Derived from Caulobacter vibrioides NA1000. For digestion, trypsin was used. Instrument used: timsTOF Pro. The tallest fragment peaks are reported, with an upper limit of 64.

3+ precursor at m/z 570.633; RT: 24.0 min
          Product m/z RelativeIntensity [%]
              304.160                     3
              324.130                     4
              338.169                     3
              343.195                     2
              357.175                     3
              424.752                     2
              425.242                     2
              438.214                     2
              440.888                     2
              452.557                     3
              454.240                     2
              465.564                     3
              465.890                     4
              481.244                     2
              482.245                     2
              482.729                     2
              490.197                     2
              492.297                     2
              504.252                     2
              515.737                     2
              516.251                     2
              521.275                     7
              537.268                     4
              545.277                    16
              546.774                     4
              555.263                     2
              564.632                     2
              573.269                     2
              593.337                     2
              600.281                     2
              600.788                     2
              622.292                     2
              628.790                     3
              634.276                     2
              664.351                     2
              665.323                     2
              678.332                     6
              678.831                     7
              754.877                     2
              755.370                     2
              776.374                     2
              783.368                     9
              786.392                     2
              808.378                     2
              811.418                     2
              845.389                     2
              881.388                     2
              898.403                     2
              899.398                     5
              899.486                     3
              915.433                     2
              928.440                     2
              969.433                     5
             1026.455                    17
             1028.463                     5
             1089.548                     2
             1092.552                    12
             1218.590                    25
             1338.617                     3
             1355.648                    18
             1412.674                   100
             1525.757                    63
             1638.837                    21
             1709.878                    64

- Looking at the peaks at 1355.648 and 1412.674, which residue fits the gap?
  Delta = 57.026; match: glycine (G) (residue mass 57.021).

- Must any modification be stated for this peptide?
  No, none to report.

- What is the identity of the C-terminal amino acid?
  R, arginine.

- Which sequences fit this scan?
  ALIGHEQVAAMREER
Estimated probability: 0.99
Other contenders: none close

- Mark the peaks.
    304.160 y2
  481.244 y8^2+
  1089.548 y9
  545.277 y9^2+
  1218.590 y10
  1355.648 y11
  678.332 y11^2+
  1412.674 y12
  1525.757 y13
  1638.837 y14
  492.297 b5
  845.389 y7-NH3
  600.788 y10-H2O^2+
  1338.617 y11-NH3
  811.418 y14-NH3^2+
  564.632 prec-H2O^3+
  1709.878 prec
  324.130 int(GHE)
  357.175 int(EQV)
  678.831 y11^2+ 13C

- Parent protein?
  Methyltransferase (CCNA_01069, A0A0H3C8J9), residues 305 to 319.